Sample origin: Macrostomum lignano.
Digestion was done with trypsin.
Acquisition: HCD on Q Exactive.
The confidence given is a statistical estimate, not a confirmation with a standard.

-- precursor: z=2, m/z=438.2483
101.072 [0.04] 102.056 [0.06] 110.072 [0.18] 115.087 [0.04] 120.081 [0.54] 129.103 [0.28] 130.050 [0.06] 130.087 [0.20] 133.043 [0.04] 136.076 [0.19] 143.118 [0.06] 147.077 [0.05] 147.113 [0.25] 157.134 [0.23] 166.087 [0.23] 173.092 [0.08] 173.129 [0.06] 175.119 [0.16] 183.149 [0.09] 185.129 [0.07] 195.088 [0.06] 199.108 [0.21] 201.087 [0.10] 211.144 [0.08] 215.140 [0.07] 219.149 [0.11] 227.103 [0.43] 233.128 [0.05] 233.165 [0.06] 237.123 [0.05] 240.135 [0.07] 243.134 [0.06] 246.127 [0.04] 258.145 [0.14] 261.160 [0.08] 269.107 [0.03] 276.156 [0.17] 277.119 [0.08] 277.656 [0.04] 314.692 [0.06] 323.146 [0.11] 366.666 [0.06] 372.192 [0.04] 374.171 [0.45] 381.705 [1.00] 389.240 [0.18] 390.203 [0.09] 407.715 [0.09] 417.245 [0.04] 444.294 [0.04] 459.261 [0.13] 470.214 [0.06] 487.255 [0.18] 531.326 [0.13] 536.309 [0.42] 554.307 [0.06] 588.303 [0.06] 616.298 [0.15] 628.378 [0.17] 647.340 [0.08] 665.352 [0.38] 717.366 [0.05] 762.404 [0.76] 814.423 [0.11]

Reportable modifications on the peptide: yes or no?
None.

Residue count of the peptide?
The peptide is 7 residues long.

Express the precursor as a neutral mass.
M = (m/z − 1.00728) × 2 = 874.482 Da.

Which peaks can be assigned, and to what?
mz,ion
102.06,imm E
120.08,imm F
129.10,y1-H2O
130.09,y1-NH3
147.11,y1
183.15,a2
199.11,internal-PE-CO
211.14,b2
215.14,internal-LE-CO
227.10,internal-PE
233.17,internal-FL-CO
243.13,internal-LE
258.15,y2-H2O
261.16,internal-FL
276.16,y2
277.12,internal-EF
372.19,internal-EFL-H2O
374.17,internal-PEF
381.71,y6++
389.24,y3
390.20,internal-EFL
459.26,a4
487.26,b4
536.31,y4
616.30,internal-PEFLE
647.34,y5-H2O
665.35,y5
762.40,y6

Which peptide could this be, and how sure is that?
IPEFLEK
Confidence: confident, 99%

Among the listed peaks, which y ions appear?
y1, y2, y3, y4, y5 and y6.